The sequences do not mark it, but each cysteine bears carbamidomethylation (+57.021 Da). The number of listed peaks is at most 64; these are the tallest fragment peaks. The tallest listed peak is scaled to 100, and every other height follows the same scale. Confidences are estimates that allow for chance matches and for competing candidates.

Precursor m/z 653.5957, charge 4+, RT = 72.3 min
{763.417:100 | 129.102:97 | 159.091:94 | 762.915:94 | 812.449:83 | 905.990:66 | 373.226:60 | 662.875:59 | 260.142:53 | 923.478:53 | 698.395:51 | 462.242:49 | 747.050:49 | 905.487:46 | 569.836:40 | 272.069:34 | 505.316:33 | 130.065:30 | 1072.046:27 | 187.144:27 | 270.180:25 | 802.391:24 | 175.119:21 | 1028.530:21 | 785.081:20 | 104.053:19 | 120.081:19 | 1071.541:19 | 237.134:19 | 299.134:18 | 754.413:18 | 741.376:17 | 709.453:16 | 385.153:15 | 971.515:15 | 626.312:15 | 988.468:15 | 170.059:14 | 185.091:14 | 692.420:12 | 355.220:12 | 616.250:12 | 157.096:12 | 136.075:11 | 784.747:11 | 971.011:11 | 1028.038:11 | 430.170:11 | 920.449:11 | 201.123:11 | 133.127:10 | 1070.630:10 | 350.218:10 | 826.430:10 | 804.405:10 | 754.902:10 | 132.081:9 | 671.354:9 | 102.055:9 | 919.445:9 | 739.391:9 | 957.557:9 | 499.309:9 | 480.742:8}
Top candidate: MKIPSNMWVEAWETAKPIPARR
Conf.: almost certain, 99%
Modified residues: none
Molecular formula: C118H187N33O30S2
Calculated monoisotopic mass: 2610.3563 Da
Precursor error: -1.0 ppm
Share of listed intensity explained: 66%
Bonds covered: 15 of 21
Protein: Rab3 GTPase-activating protein catalytic subunit (RAB3GAP1, Q15042)
Organism: Homo sapiens
Measured neutral mass: 2610.354 Da
Stretches of unproven order: M1-K2, T14-K16, P17-I18, P19-R21
Peaks accounted for: 763.417: y13++ iso1, 159.091: immonium W, 762.915: y13++, 812.449: y14++, 905.990: y15++ iso1, 373.226: b3+, 662.875: y11++, 260.142: b2+, 698.395: y12++, 747.050: y19+++, 905.487: y15++, 569.836: y10++, 505.316: y9++, 1072.046: y18++ iso1, 802.391: b7+, 175.119: y1+, 1028.530: y17++ iso1, 785.081: y20+++ iso1, 104.053: immonium M, 1071.541: y18++, 299.134: int(PSN), 709.453: y6+, 971.515: y16++ iso1, 988.468: b8+, 185.091: int(PS), 692.420: y6-NH3+, 616.250: int(PSNMW), 157.096: int(PS-CO), 784.747: y20+++, 971.011: y16++, 1028.038: y17++, 671.354: b6+, 102.055: immonium E, 499.309: y4+

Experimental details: Sample species: Homo sapiens. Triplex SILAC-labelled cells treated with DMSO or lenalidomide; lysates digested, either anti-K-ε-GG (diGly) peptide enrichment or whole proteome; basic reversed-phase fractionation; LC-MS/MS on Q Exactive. Recorded for this sample: extract: whole proteome; method: triplex SILAC (light/medium/heavy), basic reversed-phase fractionation, Q Exactive; silac mix: light lenalidomide 1 uM, medium lenalidomide 10 uM, heavy DMSO; fraction: 06. Protein cleavage by trypsin. The peptide ions were fragmented by HCD.